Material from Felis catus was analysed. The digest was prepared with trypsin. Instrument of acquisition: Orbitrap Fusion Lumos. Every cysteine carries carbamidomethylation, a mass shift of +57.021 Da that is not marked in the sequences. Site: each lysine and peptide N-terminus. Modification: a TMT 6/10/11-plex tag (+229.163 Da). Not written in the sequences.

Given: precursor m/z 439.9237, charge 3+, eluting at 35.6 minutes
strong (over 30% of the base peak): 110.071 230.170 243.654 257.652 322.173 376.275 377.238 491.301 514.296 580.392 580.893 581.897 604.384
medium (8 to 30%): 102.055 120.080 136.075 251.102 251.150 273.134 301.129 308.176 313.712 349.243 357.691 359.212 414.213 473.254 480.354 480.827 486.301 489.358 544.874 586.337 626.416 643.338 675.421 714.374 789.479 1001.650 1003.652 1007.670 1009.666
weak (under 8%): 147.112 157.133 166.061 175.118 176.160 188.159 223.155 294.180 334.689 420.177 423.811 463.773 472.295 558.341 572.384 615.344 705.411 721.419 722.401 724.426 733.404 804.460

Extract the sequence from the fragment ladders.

Neutral precursor mass: 1316.749 Da, from m/z 439.9237 at charge 3+.

y fragments, read from the C-terminus, starting with one water and one proton (19.018):
y1 376.275: +357.257 = K(+229.16)
y2 491.301: +115.026 = D
y3 604.384: +113.083 = L/I
y4 675.421: +71.037 = A
y5 804.460: +129.039 = E
Remainder from the last y ion to MH+: 513.30 = maybe F + H, after taking off the terminal +229.16; order not shown

b-ion series, N-terminus onward, starting at 1.007 (a proton):
b1 377.238: +376.231 = F with the terminal +229.16
b2 514.296: +137.058 = H
b3 643.338: +129.042 = E
b4 714.374: +71.036 = A
Difference between MH+ less water and the last b ion: 585.37 = a stretch that the mass alone does not identify

For the matched peptide, FHEALDK, the calculated mass is 1316.749 Da. The masses do not tell L from I, so that choice is not read from the ladders.

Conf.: near certain, 99%
Peak identities: 376.275: y1; 514.296: b2; 491.301: y2; 322.173: b3^2; 230.170: whole tag; 257.652: b2^2; 377.238: b1; 604.384: y3; 110.071: immonium H; 357.691: b4^2; 102.055: immonium E; 675.421: y4; 643.338: b3; 486.301: a2; 120.080: immonium F; 349.243: a1; 714.374: b4; 294.180: y3-NH3^2; 804.460: y5; 615.344: a3